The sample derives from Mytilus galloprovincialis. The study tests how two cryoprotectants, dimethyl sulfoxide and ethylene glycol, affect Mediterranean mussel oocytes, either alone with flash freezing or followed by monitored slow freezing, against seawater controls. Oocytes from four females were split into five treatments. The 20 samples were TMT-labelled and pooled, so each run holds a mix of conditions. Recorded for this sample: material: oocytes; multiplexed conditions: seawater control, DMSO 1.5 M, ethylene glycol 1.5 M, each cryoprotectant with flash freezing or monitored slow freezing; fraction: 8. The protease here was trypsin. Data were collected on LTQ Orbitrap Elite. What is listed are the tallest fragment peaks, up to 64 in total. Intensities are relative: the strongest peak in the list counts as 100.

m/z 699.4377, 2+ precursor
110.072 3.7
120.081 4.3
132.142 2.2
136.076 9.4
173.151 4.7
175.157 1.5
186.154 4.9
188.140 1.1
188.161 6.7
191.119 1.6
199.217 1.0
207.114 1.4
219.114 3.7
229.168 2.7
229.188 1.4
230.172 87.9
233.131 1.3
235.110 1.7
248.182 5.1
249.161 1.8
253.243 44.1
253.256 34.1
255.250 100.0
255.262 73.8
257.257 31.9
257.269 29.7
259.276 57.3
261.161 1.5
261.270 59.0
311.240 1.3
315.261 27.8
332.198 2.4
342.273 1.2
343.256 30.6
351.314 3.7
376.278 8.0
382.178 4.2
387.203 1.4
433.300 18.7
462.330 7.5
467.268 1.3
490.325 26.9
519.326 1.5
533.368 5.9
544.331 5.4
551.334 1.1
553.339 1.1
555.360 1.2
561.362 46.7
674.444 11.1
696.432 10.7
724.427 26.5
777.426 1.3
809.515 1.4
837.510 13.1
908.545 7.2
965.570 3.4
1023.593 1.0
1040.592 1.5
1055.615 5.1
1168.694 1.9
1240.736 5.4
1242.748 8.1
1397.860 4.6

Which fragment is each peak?
120.08	imm. F
136.08	imm. Y
230.17	cleaved tag
315.26	a(1)+
343.26	b(1)+
376.28	y(1)+
382.18	internal-FAY
433.30	y(2)+
462.33	a(2)+
490.33	b(2)+
533.37	a(3)+
544.33	y(3)-NH3+
561.36	b(3)+
674.44	y(4)+
696.43	a(4)+
724.43	b(4)+
809.52	a(5)+
837.51	b(5)+
908.55	y(6)+
965.57	b(6)+
1055.62	y(7)+
1397.86	parent+

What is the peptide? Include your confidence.
(tmt)-LFAYIQGK(tmt) - 0.99

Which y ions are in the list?
y1, y2, y4, y6 and y7.

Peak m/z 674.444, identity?
m/z 674.444 is y(4)+: the last 4 residues (IQGK), charge 1+.

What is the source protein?
Heme-binding protein 2 (MGAL_10B078642, A0A8B6H3W8), residues 131 to 138.